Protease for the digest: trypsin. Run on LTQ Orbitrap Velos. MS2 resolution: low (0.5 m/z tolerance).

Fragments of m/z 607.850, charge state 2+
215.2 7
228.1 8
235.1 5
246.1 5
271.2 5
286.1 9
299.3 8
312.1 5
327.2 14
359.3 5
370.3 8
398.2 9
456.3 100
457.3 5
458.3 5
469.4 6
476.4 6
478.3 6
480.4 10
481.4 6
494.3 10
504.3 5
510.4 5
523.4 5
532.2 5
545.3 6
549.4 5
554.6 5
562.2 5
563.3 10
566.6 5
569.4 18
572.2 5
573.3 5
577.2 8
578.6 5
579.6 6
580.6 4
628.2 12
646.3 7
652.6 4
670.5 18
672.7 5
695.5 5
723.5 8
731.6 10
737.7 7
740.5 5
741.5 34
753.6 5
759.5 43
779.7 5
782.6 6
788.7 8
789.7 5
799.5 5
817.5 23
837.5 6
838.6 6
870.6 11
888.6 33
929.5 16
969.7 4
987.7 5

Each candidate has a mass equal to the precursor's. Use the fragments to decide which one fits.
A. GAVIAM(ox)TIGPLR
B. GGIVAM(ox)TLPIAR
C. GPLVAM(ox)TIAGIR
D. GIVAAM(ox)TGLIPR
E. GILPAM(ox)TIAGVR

Choice B (GGIVAM(ox)TLPIAR).

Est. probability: 0.99
Identified fragments: y2 at 246.1, a4 at 299.3, b4 at 327.2, y3 at 359.3, a5 at 370.3, b5 at 398.2, y4 at 456.3, y4 13C at 457.3, y9 2+ at 494.3, b6 at 545.3, y5 at 569.4, b7 at 646.3, y6 at 670.5, b8-H2O at 741.5, b8 at 759.5, y7-H2O at 799.5, y7 at 817.5, y8-H2O at 870.6, y8 at 888.6, y9 at 987.7